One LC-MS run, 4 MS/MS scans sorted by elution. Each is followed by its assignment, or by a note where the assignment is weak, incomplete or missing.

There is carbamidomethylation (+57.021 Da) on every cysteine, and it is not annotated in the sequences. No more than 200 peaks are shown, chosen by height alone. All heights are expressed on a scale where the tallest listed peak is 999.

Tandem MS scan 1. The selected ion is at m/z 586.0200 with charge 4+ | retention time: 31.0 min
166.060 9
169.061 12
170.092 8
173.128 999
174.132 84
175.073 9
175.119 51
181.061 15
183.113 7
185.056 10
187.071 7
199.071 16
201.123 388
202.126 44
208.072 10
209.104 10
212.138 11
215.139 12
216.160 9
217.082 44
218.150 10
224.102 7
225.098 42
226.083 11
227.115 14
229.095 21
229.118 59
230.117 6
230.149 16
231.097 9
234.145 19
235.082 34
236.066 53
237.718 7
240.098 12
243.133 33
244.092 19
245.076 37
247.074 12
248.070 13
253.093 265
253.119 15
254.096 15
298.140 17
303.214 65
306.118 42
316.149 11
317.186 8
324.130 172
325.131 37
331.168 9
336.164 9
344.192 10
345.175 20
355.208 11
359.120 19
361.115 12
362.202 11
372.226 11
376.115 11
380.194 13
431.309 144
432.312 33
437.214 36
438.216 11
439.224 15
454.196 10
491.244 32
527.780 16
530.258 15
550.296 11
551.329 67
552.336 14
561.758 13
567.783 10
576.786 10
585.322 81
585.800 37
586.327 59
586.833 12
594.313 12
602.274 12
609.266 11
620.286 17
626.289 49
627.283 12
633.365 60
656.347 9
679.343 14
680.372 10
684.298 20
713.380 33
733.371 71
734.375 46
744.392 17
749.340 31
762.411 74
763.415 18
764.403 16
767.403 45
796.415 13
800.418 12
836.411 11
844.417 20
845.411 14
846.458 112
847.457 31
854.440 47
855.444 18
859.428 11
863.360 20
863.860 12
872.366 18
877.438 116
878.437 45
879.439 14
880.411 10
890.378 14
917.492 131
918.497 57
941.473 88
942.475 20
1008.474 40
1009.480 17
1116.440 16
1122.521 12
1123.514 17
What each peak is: y2 (303.21) | y3 (431.31) | y3 2+ (216.16) | y5 (633.37) | y5 2+ (317.19) | y6 (762.41) | y7 (877.44) | y7 2+ (439.22) | y8 (1008.47) | y9 (1122.52) | y9 2+ (561.76) | y10 2+ (626.29) | y14 2+ (863.36) | b2 (201.12) | b8 (844.42) | y6-H2O (744.39) | y7-H2O (859.43) | b2-H2O (183.11) | a2 (173.13) | internal EG-H2O (169.06) | internal EG (187.07) | internal ES-H2O (199.07) | internal TK-H2O (212.14) | internal LE-CO (215.14) | internal ES (217.08) | internal EN-H2O (226.08) | internal NN (229.10) | internal TK (230.15) | internal LE (243.13) | internal EN (244.09) | internal DE (245.08) | internal MD (247.07) | internal TKN (344.19) | internal DEN (359.12) | internal NMD (361.12) | internal MDE (376.12) | a2 M+1 (174.13) | b2 M+1 (202.13) | y3 M+1 (432.31) | y6 M+1 (763.42) | y14 2+ M+1 (863.86) | y7 M+1 (878.44) | y7 M+2 (879.44) | y8 M+1 (1009.48)
Ranked matches: {"SLEGTKNNMDENMDESDKRK": "probable, 90%"}

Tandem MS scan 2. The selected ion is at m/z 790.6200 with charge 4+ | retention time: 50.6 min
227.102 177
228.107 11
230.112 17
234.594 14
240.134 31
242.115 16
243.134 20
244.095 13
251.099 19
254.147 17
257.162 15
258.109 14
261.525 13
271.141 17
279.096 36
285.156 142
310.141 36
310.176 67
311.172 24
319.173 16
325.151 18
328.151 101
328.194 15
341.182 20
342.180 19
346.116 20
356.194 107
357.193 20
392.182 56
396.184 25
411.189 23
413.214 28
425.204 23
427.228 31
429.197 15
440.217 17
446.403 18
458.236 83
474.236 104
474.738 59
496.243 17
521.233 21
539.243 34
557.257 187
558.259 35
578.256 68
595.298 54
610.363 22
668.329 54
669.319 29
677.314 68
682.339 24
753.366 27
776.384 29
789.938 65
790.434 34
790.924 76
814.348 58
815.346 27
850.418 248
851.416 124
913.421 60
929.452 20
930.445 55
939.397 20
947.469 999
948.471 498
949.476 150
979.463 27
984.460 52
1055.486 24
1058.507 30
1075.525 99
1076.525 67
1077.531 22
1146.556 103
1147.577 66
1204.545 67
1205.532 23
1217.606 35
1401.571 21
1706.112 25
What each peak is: y4 (458.24) | y5 (595.30) | y6 (682.34) | y7 (753.37) | y8 (850.42) | y9 (947.47) | y9 2+ (474.24) | y10 (1075.53) | y11 (1146.56) | y12 (1217.61) | y4-H2O (440.22) | y9-H2O (929.45) | y9-NH3 (930.45) | y10-NH3 (1058.51) | b9-H2O (939.40) | internal PE (227.10) | internal TQ (230.11) | internal KQ (257.16) | internal AAQ (271.14) | internal AAAA (285.16) | internal PET-H2O (310.14) | internal PET (328.15) | internal PDK (341.18) | internal AAAQ (342.18) | internal QCG (346.12) | internal PETT (429.20) | internal PETTQ (557.26) | internal PE M+1 (228.11) | y9 2+ M+1 (474.74) | internal PETTQ M+1 (558.26) | y8 M+1 (851.42) | y9 M+1 (948.47) | y9 M+2 (949.48) | y10 M+1 (1076.53) | y10 M+2 (1077.53)
Ranked matches: {"GMPETTQPDKQCGQ[+0.9840]VAAAAAAQPPASHGPER": "outside chance, 30%", "GMPETTQPDKQ[+0.9840]CGQVAAAAAAQPPASHGPER": "outside chance, 30%", "GMPETTQ[+0.9840]PDKQCGQVAAAAAAQPPASHGPER": "outside chance, 25%", "GMPETTQPDKQCGQVAAAAAAQPPASHGPER via the M+1 peak": "outside chance, 5%"}

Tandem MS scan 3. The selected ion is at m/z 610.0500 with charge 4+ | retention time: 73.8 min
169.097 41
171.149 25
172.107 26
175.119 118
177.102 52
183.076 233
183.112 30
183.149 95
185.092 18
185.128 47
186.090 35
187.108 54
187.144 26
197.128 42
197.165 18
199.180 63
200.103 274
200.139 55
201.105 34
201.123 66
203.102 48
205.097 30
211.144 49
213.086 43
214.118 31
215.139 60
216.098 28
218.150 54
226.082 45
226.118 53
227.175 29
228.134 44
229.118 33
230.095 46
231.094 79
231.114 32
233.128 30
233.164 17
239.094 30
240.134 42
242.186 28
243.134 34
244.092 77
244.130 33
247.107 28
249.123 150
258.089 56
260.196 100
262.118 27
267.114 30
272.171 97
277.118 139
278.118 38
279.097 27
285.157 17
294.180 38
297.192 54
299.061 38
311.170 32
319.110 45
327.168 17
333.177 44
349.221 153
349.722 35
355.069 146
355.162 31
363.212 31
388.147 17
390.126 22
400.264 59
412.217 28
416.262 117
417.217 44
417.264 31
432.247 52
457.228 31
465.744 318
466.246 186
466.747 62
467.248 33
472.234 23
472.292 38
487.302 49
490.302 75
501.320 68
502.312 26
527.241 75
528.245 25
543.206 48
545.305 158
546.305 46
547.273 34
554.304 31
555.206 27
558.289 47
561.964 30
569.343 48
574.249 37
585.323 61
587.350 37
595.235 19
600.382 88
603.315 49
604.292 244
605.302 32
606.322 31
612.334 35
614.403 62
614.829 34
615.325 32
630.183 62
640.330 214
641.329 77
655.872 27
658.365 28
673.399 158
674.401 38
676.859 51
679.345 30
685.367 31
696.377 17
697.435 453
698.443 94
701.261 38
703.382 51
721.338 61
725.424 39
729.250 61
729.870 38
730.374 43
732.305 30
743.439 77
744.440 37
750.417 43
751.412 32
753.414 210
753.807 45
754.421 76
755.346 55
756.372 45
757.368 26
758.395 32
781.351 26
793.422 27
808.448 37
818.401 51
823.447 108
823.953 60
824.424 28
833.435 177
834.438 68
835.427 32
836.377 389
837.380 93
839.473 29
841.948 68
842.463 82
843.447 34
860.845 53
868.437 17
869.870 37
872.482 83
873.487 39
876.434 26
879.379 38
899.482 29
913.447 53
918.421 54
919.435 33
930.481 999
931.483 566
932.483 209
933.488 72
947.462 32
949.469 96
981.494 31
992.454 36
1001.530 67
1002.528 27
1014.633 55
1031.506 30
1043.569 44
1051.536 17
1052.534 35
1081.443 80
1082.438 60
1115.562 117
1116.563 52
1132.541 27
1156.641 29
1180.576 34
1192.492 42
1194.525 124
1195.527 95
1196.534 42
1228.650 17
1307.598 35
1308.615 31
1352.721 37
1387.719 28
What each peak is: y1 (175.12) | y4 (416.26) | y5 (545.31) | y6 (673.40) | y7 (833.44) | y7 2+ (417.22) | y8 (930.48) | y8 2+ (465.74) | y9 (1043.57) | y10 (1156.64) | y14 2+ (793.42) | y15 2+ (841.95) | b2 (200.10) | y8-NH3 (913.45) | y8-NH3 2+ (457.23) | b2-NH3 (183.08) | a2 (172.11) | internal PAK (297.19) | internal DPAK (412.22) | internal FEYD (555.21) | internal PAKDDL (640.33) | b2 M+1 (201.11) | y4 M+1 (417.26) | y8 2+ M+1 (466.25) | y8 2+ M+2 (466.75) | y8 2+ M+3 (467.25) | y5 M+1 (546.31) | internal PAKDDL M+1 (641.33) | y6 M+1 (674.40) | y7 M+1 (834.44) | y8 M+1 (931.48) | y8 M+2 (932.48) | y8 M+3 (933.49)
Ranked matches: {"AQFEYDPAKDDLIPCKEAGIR via the M+1 peak": "probable, 90%"}

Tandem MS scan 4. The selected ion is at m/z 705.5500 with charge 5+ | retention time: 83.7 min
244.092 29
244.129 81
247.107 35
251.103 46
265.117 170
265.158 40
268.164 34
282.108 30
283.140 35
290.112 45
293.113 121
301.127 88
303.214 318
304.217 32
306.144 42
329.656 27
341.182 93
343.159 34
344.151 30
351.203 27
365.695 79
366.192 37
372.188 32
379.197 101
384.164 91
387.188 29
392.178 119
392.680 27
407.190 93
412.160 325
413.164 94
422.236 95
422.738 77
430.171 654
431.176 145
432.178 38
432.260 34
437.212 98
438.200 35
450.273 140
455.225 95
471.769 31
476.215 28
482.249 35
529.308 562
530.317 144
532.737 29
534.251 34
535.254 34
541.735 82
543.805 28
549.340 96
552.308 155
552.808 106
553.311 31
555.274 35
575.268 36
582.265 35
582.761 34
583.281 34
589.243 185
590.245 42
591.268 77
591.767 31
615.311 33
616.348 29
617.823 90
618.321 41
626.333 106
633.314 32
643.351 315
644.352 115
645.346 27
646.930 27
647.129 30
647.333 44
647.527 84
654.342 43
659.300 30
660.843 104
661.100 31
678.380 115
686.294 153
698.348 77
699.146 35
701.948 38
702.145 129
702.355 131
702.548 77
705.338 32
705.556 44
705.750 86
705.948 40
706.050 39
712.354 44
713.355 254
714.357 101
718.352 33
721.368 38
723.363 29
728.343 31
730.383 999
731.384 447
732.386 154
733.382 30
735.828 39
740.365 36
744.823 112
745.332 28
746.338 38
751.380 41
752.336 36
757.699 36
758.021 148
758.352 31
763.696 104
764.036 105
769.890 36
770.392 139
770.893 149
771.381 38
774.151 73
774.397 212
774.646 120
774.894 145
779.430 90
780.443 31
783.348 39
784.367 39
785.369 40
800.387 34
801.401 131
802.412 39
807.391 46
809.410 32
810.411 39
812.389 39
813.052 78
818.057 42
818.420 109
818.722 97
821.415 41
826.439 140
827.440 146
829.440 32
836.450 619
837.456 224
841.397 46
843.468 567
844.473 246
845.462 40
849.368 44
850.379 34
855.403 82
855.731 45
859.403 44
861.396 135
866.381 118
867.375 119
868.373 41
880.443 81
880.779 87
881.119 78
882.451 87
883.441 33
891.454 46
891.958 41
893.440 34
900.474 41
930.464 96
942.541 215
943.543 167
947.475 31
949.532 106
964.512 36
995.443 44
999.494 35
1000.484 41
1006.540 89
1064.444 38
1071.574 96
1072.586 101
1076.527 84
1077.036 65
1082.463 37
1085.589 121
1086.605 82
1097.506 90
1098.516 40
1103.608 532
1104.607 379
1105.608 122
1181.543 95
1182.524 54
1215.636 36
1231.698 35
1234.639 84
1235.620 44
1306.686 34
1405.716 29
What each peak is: y2 (303.21) | y3 (432.26) | y4 (529.31) | y4 2+ (265.16) | y5 (643.35) | y6 (730.38) | y6 2+ (365.70) | y7 (843.47) | y7 2+ (422.24) | y8 (942.54) | y8 2+ (471.77) | y9 (1071.57) | y10 (1234.64) | y10 2+ (617.82) | y13 2+ (770.39) | y15 2+ (891.45) | y28 5+ (647.13) | b2 (293.11) | b3 (430.17) | b22 3+ (861.40) | y6-NH3 (713.36) | y7-NH3 (826.44) | y14-NH3 2+ (818.42) | y15-H2O 2+ (882.45) | b3-H2O (412.16) | b6-H2O (752.34) | b7-H2O (866.38) | a2 (265.12) | p-H2O 5+ (701.95) | p-NH3 5+ (702.15) | internal N[+0.9840]AG (244.09) | internal DK (244.13) | internal YH (301.13) | internal SFA (306.14) | internal PDK (341.18) | internal AGDK (372.19) | internal YEV (392.18) | internal PDKN (455.23) | y2 M+1 (304.22) | b3-H2O M+1 (413.16) | y7 2+ M+1 (422.74) | b3 M+1 (431.18) | b3 M+2 (432.18) | y4 M+1 (530.32) | y10 2+ M+1 (618.32) | y5 M+1 (644.35) | y28 5+ M+1 (647.33) | y6-NH3 M+1 (714.36) | y6 M+1 (731.38) | y6 M+2 (732.39) | y13 2+ M+1 (770.89) | y7-NH3 M+1 (827.44) | y7 M+1 (844.47) | y15 2+ M+1 (891.96) | y8 M+1 (943.54) | y9 M+1 (1072.59)
Ranked matches: {"EYHPDKNPN[+0.9840]AGDKFKEISFAYEVLSNPEKR": "uncertain, 55%", "EYHPDKNPNAGDKFKEISFAYEVLSNPEKR via the M+1 peak": "outside chance, 15%", "EYHPDKN[+0.9840]PNAGDKFKEISFAYEVLSNPEKR": "outside chance, 15%"}

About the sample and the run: The material is from Homo sapiens. Sample details: material: cultured cells; fraction: HILIC fraction 14. Proteolytic enzyme: trypsin. Fragmentation was carried out by HCD.